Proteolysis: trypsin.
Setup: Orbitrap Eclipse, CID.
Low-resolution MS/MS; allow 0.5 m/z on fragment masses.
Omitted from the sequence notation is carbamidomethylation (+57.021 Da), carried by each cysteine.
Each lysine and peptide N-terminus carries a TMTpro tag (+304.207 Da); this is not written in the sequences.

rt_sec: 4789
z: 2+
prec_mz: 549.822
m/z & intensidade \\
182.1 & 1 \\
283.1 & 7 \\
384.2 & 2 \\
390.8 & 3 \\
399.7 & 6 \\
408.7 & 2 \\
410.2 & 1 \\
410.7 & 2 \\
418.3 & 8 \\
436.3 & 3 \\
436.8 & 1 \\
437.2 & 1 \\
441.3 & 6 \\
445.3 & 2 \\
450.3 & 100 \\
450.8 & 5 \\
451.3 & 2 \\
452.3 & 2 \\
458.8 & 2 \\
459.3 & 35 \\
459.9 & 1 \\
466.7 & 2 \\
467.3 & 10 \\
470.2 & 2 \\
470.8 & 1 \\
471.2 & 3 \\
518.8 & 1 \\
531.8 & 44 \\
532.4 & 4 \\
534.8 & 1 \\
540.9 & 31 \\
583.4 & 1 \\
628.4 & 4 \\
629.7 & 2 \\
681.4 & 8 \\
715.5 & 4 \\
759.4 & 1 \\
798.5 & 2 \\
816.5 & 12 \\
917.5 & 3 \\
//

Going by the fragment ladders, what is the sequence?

Charge 2+ and m/z 549.822 put the neutral mass of the precursor at 1097.629 Da.

The y series is read from the C-terminus and starts from water plus a proton (19.018):
y1 182.1: +163.1 = Y
y2 283.1: +101.0 = T
y3 384.2: +101.1 = T
y4 471.2: +87.0 = S
y6 681.4: +210.2 = a gap that may be L/I + P (this step gives no order)
MH+ - last y ion: 417.2 = L/I with the terminal +304.21

The b-ion series, read from the N-terminus, with a start of 1.007 (one proton):
b1 418.3: +417.3 = L/I with the terminal +304.21
b3 628.4: +210.1 = a gap that may be L/I + P (this step gives no order)
b4 715.5: +87.1 = S
b5 816.5: +101.0 = T
b6 917.5: +101.0 = T
Step from the final b ion to the whole peptide (MH+ - H2O): 163.1 = Y

Partial sequence: L[gap 210.1]STTY. Each L may be isoleucine.

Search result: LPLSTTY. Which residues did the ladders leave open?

210.1 Da is PL, whose residues add up to 210.137.
The peptide's calculated mass is 1097.629 Da.

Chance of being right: 99%
Fragment ions:
mz,ion
182.1,y1
283.1,y2
384.2,y3
471.2,y4
681.4,y6
418.3,b1
628.4,b3
715.5,b4
816.5,b5
917.5,b6
540.9,precursor-H2O^2+